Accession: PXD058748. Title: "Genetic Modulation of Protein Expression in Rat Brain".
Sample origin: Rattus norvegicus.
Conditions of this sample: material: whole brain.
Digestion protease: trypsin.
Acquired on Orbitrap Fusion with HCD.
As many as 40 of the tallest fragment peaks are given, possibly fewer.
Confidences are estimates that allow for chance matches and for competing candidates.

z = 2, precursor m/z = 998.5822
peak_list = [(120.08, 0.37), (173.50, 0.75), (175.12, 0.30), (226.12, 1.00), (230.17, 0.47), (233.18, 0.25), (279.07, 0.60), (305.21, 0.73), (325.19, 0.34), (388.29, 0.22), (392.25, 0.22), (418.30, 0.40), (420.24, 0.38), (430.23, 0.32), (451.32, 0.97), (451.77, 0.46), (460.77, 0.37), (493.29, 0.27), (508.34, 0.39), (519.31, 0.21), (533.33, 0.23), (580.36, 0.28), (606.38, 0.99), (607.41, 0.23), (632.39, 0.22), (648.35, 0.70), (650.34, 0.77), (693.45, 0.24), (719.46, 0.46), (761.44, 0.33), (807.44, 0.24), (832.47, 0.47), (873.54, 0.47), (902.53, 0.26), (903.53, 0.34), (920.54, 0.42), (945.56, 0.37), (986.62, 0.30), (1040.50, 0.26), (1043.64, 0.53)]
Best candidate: (+304.21)-LDDLALLEDLEK(+304.21) isolated at M+1 (confidence 0.90); else (+304.21)-DVIEEVTEAVVGK(+304.21) (confidence 0.05)
Another sequence also explains some of the peaks.
Elemental formula: C77[13C]14H153N15[15N]4O29; Calculated monoisotopic mass: 1994.1433 Da; Intensity explained: 28%; Bond coverage: 9 of 11; Measured neutral mass: 1995.150 Da (M+1 peak); Order not fixed by the main ion series: L7-D9
Fragment ions (first sequence):
y1	451.32
y2	580.36
y3	693.45
b1	418.30
b2	533.33
b3	648.35
b4	761.44
b5	832.47
b6	945.56
whole tag	305.21